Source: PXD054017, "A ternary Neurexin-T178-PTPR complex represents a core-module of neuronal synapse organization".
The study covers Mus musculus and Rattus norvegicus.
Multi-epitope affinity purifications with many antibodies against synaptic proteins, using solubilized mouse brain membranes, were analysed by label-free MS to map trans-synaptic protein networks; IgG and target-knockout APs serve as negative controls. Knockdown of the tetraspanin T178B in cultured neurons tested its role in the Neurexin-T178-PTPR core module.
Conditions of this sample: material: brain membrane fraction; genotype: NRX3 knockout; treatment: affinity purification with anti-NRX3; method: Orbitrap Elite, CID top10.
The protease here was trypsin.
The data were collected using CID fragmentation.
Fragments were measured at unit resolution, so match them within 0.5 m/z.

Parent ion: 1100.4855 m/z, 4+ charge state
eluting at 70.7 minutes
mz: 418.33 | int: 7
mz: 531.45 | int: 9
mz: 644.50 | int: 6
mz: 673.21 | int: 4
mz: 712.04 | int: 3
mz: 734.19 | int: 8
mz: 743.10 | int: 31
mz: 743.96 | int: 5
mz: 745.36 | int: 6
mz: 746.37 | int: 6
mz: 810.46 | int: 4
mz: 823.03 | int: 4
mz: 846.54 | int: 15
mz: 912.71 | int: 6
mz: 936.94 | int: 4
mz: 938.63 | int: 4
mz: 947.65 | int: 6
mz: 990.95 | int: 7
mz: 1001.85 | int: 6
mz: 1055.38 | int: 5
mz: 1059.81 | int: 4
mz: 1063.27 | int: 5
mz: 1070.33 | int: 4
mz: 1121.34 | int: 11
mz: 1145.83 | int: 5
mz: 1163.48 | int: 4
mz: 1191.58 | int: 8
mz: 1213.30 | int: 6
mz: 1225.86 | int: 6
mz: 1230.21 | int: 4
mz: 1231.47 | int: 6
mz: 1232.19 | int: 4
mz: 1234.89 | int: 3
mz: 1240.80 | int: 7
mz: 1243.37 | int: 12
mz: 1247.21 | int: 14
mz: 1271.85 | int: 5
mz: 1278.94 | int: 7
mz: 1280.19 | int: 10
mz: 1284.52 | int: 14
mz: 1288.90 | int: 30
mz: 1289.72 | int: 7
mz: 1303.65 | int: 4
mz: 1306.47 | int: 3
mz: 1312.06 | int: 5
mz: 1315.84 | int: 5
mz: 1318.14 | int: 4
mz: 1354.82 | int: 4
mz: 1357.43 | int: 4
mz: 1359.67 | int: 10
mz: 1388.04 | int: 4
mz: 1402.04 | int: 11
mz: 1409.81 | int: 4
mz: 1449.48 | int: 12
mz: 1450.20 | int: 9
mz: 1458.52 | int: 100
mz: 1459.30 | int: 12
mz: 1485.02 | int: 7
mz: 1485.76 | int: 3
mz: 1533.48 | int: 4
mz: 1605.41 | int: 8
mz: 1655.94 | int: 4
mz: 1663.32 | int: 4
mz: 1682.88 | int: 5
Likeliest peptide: MDNSPQPTFDGC[Carbamidomethyl]ATC[Carbamidomethyl]SENFMERPELPPVDETTTLLNER - strong
Modified residues: carbamidomethylation on C12 and carbamidomethylation on C15
Chemical formula: C183H284N50O68S4
Theoretical neutral mass: 4397.9185 Da
Precursor mass error: -1.3 ppm
Bond coverage: 11 of 37
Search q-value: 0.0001
Source protein: Metal transporter CNNM4 (Cnnm4, Q69ZF7)
Location: 721-758
Measured neutral mass: 4397.913 Da
Stretches of unproven order: M1-Q6, P7-S16, E17-R22, P23-E24, P26-V28, D29-E30, N36-R38
Peak labels:
mz: 418.33 | int: 7 | ann: y3
mz: 531.45 | int: 9 | ann: y4
mz: 644.50 | int: 6 | ann: y5
mz: 673.21 | int: 4 | ann: b6
mz: 712.04 | int: 3 | ann: ?
mz: 734.19 | int: 8 | ann: ?
mz: 743.10 | int: 31 | ann: y13^2
mz: 743.96 | int: 5 | ann: ?
mz: 745.36 | int: 6 | ann: ?
mz: 746.37 | int: 6 | ann: ?
mz: 810.46 | int: 4 | ann: ?
mz: 823.03 | int: 4 | ann: ?
mz: 846.54 | int: 15 | ann: y7
mz: 912.71 | int: 6 | ann: y16^2
mz: 936.94 | int: 4 | ann: ?
mz: 938.63 | int: 4 | ann: ?
mz: 947.65 | int: 6 | ann: y8
mz: 990.95 | int: 7 | ann: ?
mz: 1001.85 | int: 6 | ann: ?
mz: 1055.38 | int: 5 | ann: ?
mz: 1059.81 | int: 4 | ann: ?
mz: 1063.27 | int: 5 | ann: ?
mz: 1070.33 | int: 4 | ann: ?
mz: 1121.34 | int: 11 | ann: ?
mz: 1145.83 | int: 5 | ann: ?
mz: 1163.48 | int: 4 | ann: ?
mz: 1191.58 | int: 8 | ann: y10
mz: 1213.30 | int: 6 | ann: ?
mz: 1225.86 | int: 6 | ann: ?
mz: 1230.21 | int: 4 | ann: ?
mz: 1231.47 | int: 6 | ann: ?
mz: 1232.19 | int: 4 | ann: ?
mz: 1234.89 | int: 3 | ann: ?
mz: 1240.80 | int: 7 | ann: ?
mz: 1243.37 | int: 12 | ann: y32^3
mz: 1247.21 | int: 14 | ann: ?
mz: 1271.85 | int: 5 | ann: ?
mz: 1278.94 | int: 7 | ann: ?
mz: 1280.19 | int: 10 | ann: ?
mz: 1284.52 | int: 14 | ann: ?
mz: 1288.90 | int: 30 | ann: b22^2
mz: 1289.72 | int: 7 | ann: ?
mz: 1303.65 | int: 4 | ann: ?
mz: 1306.47 | int: 3 | ann: ?
mz: 1312.06 | int: 5 | ann: ?
mz: 1315.84 | int: 5 | ann: y22^2
mz: 1318.14 | int: 4 | ann: ?
mz: 1354.82 | int: 4 | ann: ?
mz: 1357.43 | int: 4 | ann: ?
mz: 1359.67 | int: 10 | ann: ?
mz: 1388.04 | int: 4 | ann: ?
mz: 1402.04 | int: 11 | ann: b24^2
mz: 1409.81 | int: 4 | ann: ?
mz: 1449.48 | int: 12 | ann: b25-H2O^2
mz: 1450.20 | int: 9 | ann: ?
mz: 1458.52 | int: 100 | ann: b25^2
mz: 1459.30 | int: 12 | ann: ?
mz: 1485.02 | int: 7 | ann: y13
mz: 1485.76 | int: 3 | ann: ?
mz: 1533.48 | int: 4 | ann: ?
mz: 1605.41 | int: 8 | ann: ?
mz: 1655.94 | int: 4 | ann: ?
mz: 1663.32 | int: 4 | ann: ?
mz: 1682.88 | int: 5 | ann: ?